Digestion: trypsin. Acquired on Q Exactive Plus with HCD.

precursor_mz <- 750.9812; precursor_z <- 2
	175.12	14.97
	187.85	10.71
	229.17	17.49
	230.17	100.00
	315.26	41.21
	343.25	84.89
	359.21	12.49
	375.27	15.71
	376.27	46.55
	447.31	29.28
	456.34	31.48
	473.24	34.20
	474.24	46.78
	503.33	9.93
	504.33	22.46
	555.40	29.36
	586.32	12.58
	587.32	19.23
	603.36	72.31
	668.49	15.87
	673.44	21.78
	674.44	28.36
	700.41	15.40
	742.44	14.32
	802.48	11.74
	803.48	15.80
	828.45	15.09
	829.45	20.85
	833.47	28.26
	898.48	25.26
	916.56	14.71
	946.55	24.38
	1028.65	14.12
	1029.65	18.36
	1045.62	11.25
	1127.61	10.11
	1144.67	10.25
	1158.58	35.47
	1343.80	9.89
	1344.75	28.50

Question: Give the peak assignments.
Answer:
y1 376.27
y2 447.31
y3 504.33
y7 833.47
y8 946.55
y9 1045.62
b1 343.25
b2 456.34
b3 555.40
b4 668.49
a1 315.26
tag ion 230.17

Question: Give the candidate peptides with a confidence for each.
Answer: [+229.1629]-LLVLGGSQGAK[+229.1629] (confidence 99%)
Likely co-fragmented peptide: [+229.1629]-EDILEGLQK[+229.1629] (2+), giving b2 474.24, b3 587.32, y4 674.44, b4 700.41, y5 803.48, b5 829.45, y6 916.56, y7 1029.65, b8 1127.61, y8 1144.67